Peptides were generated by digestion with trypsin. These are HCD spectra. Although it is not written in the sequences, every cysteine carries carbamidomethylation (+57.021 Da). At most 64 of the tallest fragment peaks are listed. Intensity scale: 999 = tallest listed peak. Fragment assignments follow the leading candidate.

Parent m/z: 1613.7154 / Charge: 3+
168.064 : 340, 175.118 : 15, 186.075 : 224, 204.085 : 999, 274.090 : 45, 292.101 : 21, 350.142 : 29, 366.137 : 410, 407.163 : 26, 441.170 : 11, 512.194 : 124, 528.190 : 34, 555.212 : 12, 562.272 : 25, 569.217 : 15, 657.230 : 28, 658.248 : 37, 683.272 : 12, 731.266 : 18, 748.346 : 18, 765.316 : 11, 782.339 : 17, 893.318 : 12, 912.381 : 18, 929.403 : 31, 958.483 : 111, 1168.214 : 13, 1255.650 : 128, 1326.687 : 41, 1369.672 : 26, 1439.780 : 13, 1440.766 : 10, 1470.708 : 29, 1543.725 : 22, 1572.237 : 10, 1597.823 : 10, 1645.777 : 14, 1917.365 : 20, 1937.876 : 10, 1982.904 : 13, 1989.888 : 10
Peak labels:
175.12	y1
562.27	y5
748.35	y6
958.48	y8
1255.65	y11
1326.69	y12
1439.78	y13
1597.82	y15
555.21	b5
683.27	b6
782.34	b7
929.40	b8
765.32	b7-NH3
912.38	b8-NH3
168.06	HexNAc-2H2O
186.08	HexNAc-H2O
204.09	HexNAc
274.09	NeuAc-H2O
292.10	NeuAc
366.14	HexHexNAc
512.19	HexHexNAcFuc
528.19	Hex2HexNAc
657.23	HexHexNAcNeuAc
1470.71	Y1^2
1543.73	Y1+Fuc^2
1572.24	Y2^2
441.17	internal PNND
Peptide call: NPNNDQVFPN[+2100.7615]GTLAPSIPIWGGSWR with an M+1 precursor [very likely]
PTMs: an N-glycan of composition HexNAc5Hex4Fuc1NeuAc1 on N10 | Chemical formula: C205H313N41O93 | Monoisotopic mass: 4837.1023 Da | Intensity explained: 92% | Cleavages seen: 12 of 24 | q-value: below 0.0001 | Neutral mass: 4838.124 Da (M+1 peak) | Residues the ladder does not order: N1-D5, P9-N10, G11-T12, P15-I17, P18-I19, G21-W24